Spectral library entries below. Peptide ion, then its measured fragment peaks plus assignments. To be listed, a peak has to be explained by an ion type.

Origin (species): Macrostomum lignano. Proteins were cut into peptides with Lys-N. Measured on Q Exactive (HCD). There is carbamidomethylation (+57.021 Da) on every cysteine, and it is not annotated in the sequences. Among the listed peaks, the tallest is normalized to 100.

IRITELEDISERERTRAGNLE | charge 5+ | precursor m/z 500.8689
102.056:38 = E immonium
130.050:16 = y1-H2O
148.061:17 = y1
197.129:11 = internal IT-H2O
201.124:11 = internal IS
215.139:14 = internal IT
233.661:7 = b4-H2O++
242.666:5 = b4++
243.134:6 = y2-H2O
253.166:36 = b2-NH3
270.193:29 = b2
355.282:6 = a3
383.276:10 = b3
401.219:6 = y10+++
458.752:5 = y8++
466.314:17 = b4-H2O
484.325:20 = b4
510.938:57 = y13+++
549.281:52 = y14+++
585.373:18 = a5
592.295:100 = y15+++
595.358:5 = b5-H2O
613.368:61 = b5
629.989:60 = y16+++
673.004:12 = y17+++
700.848:14 = y12-NH3++
726.450:6 = b6
757.391:6 = y13-NH3++
814.905:10 = y14-NH3++
Assignment confidence: confident

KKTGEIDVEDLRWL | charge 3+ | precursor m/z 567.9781
102.056:19 = E immonium
129.103:41 = b2++
132.102:10 = y1
159.077:8 = internal TG
159.092:16 = W immonium
187.072:5 = internal GE
187.108:34 = internal DV-CO
201.124:17 = internal ID-CO
215.103:7 = internal DV
229.119:18 = internal ID
257.197:10 = b2
270.193:6 = internal LR
288.119:12 = internal TGE
318.182:7 = y2
378.200:16 = b7-NH3++
385.220:8 = internal DLR
386.714:28 = b7++
436.248:5 = b8++
457.255:4 = y3-NH3
474.283:27 = y3
514.262:7 = y8-H2O++
527.282:6 = b5-NH3
544.310:19 = b5
587.367:100 = y4
657.395:12 = b6
692.876:5 = b12++
702.394:81 = y5
754.411:7 = b7-H2O
755.398:8 = b7-NH3
772.421:45 = b7
813.427:18 = y6-H2O
831.437:80 = y6
871.488:8 = b8
930.506:23 = y7
1045.532:17 = y8
Assignment confidence: confident